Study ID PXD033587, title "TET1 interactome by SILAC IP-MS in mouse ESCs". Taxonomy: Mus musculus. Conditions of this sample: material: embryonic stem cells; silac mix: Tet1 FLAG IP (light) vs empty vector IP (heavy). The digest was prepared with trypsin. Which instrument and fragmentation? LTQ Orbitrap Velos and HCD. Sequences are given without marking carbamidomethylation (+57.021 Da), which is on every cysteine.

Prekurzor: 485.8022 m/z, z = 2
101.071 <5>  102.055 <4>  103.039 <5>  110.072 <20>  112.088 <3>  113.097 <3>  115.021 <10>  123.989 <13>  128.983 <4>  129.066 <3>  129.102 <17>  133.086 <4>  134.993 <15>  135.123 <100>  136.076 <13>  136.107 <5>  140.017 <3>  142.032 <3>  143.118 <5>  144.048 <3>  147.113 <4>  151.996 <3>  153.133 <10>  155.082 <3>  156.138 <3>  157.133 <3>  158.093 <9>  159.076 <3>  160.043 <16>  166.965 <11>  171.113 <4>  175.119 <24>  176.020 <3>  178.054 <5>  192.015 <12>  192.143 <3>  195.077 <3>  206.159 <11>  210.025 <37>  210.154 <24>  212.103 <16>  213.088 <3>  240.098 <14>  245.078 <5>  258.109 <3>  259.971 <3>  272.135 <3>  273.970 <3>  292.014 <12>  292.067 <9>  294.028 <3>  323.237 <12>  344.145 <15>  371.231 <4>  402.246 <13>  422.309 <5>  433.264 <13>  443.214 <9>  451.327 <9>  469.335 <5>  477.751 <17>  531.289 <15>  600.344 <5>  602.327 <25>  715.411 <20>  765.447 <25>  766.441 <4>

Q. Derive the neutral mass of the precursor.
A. 969.590 Da; that is (m/z − 1.00728) times 2.

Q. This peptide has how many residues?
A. It has 9 residues.

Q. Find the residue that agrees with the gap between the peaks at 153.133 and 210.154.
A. Spacing 57.021 -> glycine (G), residue mass 57.021.

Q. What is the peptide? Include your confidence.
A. AK[Label:13C(6)]DEVVLGK[Label:13C(6)] [0.99]

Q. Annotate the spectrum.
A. 153.133 -> y_1, 210.154 -> y_2, 323.237 -> y_3, 422.309 -> y_4, 765.447 -> y_7, 206.159 -> b_2, 135.123 -> y_1-18, 136.107 -> y_1-17, 192.143 -> y_2-18, 531.289 -> b_5-18, 102.055 -> imm(E)

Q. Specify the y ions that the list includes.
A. y1, y2, y3, y4 and y7.